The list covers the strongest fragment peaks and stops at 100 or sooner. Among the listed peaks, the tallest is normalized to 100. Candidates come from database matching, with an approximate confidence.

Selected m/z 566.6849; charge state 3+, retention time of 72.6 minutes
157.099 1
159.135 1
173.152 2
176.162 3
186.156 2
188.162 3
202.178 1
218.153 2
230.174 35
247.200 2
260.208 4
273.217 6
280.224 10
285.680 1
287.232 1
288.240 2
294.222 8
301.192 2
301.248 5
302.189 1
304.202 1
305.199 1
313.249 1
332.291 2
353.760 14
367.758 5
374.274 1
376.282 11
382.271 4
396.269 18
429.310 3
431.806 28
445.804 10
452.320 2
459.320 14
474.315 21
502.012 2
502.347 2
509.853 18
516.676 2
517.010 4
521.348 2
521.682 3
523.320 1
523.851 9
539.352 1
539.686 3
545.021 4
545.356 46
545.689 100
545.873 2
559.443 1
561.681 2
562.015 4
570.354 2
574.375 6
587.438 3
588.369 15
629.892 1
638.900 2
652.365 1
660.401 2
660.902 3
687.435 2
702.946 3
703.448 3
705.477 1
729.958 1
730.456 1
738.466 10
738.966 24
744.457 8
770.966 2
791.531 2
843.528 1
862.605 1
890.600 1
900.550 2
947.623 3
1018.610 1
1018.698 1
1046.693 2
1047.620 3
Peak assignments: 376.282 [y1+ +K[TMT6plex]], 523.320 [y2+ +M[Oxidation]], 652.365 [y3+ +E], 587.438 [b1+ +[TMT6plex]-K[TMT6plex]], 294.222 [b1++], 367.758 [b2++ +F], 791.531 [b3+ +G], 396.269 [b3++], 890.600 [b4+ +V], 445.804 [b4++], 947.623 [b5+ +G], 474.315 [b5++], 1046.693 [b6+ +V], 523.851 [b6++], 588.369 [b7++ +E], 459.320 [y2-CH4SO+], 687.435 [y4-CH4SO+], 744.457 [y5-CH4SO+], 843.528 [y6-CH4SO+], 900.550 [y7-CH4SO+], 1047.620 [y8-CH4SO+], 559.443 [a1+], 862.605 [a4+], 1018.698 [a6+], 545.356 [parent-CH4SO+++], 230.174 [intact tag]
Best candidate: [TMT6plex]-K[TMT6plex]FGVGVEM[Oxidation]K[TMT6plex]
Confidence in the match: 99%
Competing matches: none in contention
Mods: a TMT 6/10/11-plex tag on the N-terminus, a TMT 6/10/11-plex tag on K1, oxidation on M8 and a TMT 6/10/11-plex tag on K9
Elemental formula: C69[13C]12H135N14[15N]3O19S
Monoisotopic mass: 1697.0154 Da
Matched intensity: 41%
Cleavages seen: 8 of 8
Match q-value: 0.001
Organism: Desulfitobacterium hafniense
Measured neutral mass: 1697.033 Da
Residues whose order the peaks leave open: none

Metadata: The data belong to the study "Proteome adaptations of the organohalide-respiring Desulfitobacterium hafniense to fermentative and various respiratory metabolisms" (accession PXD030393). The analysed material came from Desulfitobacterium hafniense DCB-2. The protease here was trypsin. Peptides were fragmented with HCD and the spectra were recorded on Orbitrap Fusion Lumos.